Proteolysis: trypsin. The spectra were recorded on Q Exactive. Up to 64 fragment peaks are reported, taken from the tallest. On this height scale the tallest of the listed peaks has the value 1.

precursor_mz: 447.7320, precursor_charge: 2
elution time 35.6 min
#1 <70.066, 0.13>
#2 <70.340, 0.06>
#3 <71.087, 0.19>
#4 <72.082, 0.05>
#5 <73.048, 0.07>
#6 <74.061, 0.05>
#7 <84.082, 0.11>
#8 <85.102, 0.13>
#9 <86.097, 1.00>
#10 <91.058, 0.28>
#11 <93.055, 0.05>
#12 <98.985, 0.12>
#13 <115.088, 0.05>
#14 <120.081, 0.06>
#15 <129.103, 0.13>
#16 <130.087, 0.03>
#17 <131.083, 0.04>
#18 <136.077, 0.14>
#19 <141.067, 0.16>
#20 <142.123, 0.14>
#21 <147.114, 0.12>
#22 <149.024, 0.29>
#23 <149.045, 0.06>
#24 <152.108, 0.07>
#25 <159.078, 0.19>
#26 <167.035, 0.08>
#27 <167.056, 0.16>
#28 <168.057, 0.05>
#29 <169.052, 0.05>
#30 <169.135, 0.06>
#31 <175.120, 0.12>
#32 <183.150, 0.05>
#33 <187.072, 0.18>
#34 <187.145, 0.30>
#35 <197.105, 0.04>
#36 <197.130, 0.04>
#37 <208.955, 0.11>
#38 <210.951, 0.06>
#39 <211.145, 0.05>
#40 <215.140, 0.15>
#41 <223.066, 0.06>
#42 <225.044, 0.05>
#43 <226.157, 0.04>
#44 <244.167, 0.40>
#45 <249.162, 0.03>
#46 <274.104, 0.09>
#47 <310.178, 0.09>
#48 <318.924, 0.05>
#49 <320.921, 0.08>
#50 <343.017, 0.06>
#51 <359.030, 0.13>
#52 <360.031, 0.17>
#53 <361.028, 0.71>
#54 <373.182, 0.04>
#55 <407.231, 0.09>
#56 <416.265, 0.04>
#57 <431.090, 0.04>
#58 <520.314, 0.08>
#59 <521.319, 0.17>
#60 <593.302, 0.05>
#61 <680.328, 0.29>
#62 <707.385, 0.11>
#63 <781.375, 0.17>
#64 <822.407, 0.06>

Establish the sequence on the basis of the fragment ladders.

Precursor: m/z 447.7320; charge: 2+; neutral mass: 893.449 Da.

y ions: C-terminus first, starting mass water plus a proton (19.018):
y1 147.114: +128.096 = K
y2 244.167: +97.053 = P
y3 407.231: +163.064 = Y
y(n) 593.302: +186.071 = tentatively W, or A + D, or E + G, order unknown
y(n) 680.328: +87.026 = S
y(n) 781.375: +101.047 = T
From the last y ion to the intact peptide (MH+): 113.08 = L/I

Partial sequence: LTS(186.071 Da)YPK. Mass does not tell L from I, so L stands for either.

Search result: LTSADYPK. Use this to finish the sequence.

- AD: calculated 186.064, observed 186.071
Total: 893.449 Da calculated, 893.449 Da from the precursor.

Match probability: 0.99
Ion assignments: y1 (147.114) | y2 (244.167) | y3 (407.231) | y5 (593.302) | y6 (680.328) | y7 (781.375) | b2 (215.140) | y1-H2O (129.103) | y1-NH3 (130.087) | y2-H2O (226.157) | b2-H2O (197.130) | a2 (187.145) | internal-SAD (274.104) | immonium P (70.066) | immonium T (74.061) | immonium K-NH3 (84.082) | immonium L/I (86.097) | immonium Y (136.077)